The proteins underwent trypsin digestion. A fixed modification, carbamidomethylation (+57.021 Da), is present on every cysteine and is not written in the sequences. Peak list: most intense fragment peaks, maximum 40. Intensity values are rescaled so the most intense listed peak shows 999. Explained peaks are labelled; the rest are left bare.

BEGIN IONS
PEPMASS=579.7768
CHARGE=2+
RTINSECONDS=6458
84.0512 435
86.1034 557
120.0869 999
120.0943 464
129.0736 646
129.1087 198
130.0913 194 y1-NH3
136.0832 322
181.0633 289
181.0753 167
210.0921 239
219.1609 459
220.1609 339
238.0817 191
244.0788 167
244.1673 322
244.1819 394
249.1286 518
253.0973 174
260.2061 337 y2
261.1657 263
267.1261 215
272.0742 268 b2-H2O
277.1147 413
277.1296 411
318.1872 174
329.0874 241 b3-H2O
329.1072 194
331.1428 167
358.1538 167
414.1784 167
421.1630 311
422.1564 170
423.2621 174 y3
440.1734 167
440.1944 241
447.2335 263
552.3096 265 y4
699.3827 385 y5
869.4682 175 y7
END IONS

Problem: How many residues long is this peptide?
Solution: Number of residues: 9.

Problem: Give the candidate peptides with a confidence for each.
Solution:
1. ECGIFEYIK (secure, 99%)